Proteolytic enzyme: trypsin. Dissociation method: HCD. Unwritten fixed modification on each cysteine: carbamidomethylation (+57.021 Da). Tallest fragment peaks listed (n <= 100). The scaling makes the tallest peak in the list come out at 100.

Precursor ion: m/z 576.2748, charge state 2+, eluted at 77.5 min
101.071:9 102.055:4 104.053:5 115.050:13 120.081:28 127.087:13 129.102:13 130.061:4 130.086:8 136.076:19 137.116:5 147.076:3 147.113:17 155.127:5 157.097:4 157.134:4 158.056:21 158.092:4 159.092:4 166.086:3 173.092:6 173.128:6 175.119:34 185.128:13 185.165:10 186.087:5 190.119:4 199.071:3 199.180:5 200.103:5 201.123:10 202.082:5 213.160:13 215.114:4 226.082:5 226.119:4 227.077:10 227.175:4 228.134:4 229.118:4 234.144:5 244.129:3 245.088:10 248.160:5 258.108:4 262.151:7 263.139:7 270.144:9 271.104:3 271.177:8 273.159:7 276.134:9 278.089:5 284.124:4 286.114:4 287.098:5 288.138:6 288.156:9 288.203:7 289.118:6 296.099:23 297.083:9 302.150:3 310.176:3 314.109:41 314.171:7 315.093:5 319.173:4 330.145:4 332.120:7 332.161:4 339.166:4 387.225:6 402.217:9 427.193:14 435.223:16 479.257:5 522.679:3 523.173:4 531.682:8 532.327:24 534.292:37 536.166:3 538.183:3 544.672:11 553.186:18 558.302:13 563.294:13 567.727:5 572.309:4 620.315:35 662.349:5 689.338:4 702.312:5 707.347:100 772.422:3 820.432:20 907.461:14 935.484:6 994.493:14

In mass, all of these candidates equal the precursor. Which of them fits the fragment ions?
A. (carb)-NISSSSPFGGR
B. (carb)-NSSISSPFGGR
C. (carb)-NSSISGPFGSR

Answer: C
A count of matched b and y ions gives 5 for A, 9 for B and 12 for C.

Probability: 99%
Matched peaks: 120.08 -> imm. F, 130.06 -> a1, 158.06 -> b1, 158.09 -> y1-NH3, 175.12 -> y1, 227.08 -> b2-H2O, 245.09 -> b2, 262.15 -> y2, 270.14 -> internal SSI-H2O, 288.16 -> internal SSI, 302.15 -> internal GPF, 314.11 -> b3-H2O, 315.09 -> b3-NH3, 319.17 -> y3, 332.12 -> b3, 427.19 -> b4-H2O, 563.29 -> y5, 620.32 -> y6, 689.34 -> y7-H2O, 707.35 -> y7, 820.43 -> y8, 907.46 -> y9, 994.49 -> y10